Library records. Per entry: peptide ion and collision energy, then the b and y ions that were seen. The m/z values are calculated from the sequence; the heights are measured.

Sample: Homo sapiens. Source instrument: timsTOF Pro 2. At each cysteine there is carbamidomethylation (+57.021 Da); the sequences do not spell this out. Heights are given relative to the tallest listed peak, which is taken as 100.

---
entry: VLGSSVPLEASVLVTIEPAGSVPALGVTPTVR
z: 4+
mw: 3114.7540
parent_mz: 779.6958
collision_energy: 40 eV
m_z: [1010.5993, 953.5302, 729.4254, 672.4039, 913.5466, 711.4092, 573.3355, 1117.6414]
ab: [100, 69, 61, 55, 47, 29, 27, 15]
assignment: ["y_10", "b_10", "y_7", "y_6", "y_9", "y_15^2", "y_5", "y_23^2"]

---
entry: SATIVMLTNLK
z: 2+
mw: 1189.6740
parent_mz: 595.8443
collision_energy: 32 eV
m_z: [472.2766, 588.3715, 475.2875, 818.4804, 719.4120, 260.1969, 931.5645]
ab: [100, 74, 62, 36, 35, 14, 14]
assignment: ["b_5", "y_5", "y_4", "y_7", "y_6", "y_2", "y_8"]

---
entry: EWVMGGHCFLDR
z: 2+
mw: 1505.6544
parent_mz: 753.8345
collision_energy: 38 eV
m_z: [316.1292, 403.2299, 1092.4713, 904.4094, 957.3705, 415.1976, 710.3290, 550.2984, 961.4308, 1191.5398]
ab: [100, 98, 71, 67, 35, 19, 17, 16, 16, 16]
assignment: ["b_2", "y_3", "y_9", "y_7", "b_8", "b_3", "y_5", "y_4", "y_8", "y_10"]

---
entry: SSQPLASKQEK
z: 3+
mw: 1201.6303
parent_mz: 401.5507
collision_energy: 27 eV
m_z: [690.3781, 404.2140, 900.5149, 803.4622, 619.3409, 450.7611, 532.3090]
ab: [100, 72, 70, 64, 59, 54, 38]
assignment: ["y_6", "y_3", "y_8", "y_7", "y_5", "y_8^2", "y_4"]

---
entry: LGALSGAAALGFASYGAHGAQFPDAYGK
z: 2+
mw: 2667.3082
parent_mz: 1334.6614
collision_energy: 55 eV
m_z: [367.1976, 438.2347, 797.3828, 1190.5590, 1100.6099, 1639.7500]
ab: [100, 60, 53, 51, 23, 23]
assignment: ["y_3", "y_4", "y_7", "y_11", "b_13", "y_16"]

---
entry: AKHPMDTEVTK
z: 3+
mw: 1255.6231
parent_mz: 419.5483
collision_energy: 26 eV
m_z: [391.1867, 920.4393, 577.3192, 529.2527, 347.2289, 248.1605, 337.1983, 476.2715, 692.3461, 781.3661, 565.2915, 910.4088]
ab: [100, 58, 55, 54, 53, 52, 52, 36, 27, 24, 12, 11]
assignment: ["b_7^2", "y_8", "y_5", "y_9^2", "y_3", "y_2", "b_3", "y_4", "y_6", "b_7", "b_5", "b_8"]

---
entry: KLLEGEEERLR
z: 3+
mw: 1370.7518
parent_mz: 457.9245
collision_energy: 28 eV
m_z: [565.7936, 444.7303, 622.3357, 222.6557, 1017.4960, 416.2196, 888.4534, 509.2516, 351.6983, 355.2704, 541.3344, 702.3893, 928.4622, 799.4196, 573.3467]
ab: [100, 69, 38, 34, 34, 33, 28, 27, 25, 23, 16, 16, 15, 13, 5]
assignment: ["y_9^2", "y_7^2", "y_10^2", "y_3^2", "y_8", "y_6^2", "y_7", "y_8^2", "y_5^2", "b_3", "b_5", "y_5", "b_8", "b_7", "y_4"]

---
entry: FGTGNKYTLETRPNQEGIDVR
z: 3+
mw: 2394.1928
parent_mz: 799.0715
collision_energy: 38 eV
m_z: [514.2620, 1124.5695, 895.9552, 642.8364, 1061.5137, 982.4993, 814.4235, 869.4152, 1045.5349, 1111.0479, 274.1874, 1096.0587, 1017.0242, 960.0027, 592.3126, 688.3624, 605.3042, 707.3577, 477.2092, 1212.5895]
ab: [100, 90, 85, 78, 75, 72, 70, 63, 61, 58, 54, 54, 48, 46, 37, 34, 16, 16, 14, 13]
assignment: ["y_9^2", "y_20^2", "y_15^2", "y_11^2", "b_19^2", "b_9", "y_14^2", "b_8", "y_18^2", "b_20^2", "y_2", "y_19^2", "y_17^2", "y_16^2", "y_10^2", "y_6", "b_6", "y_12^2", "b_5", "b_11"]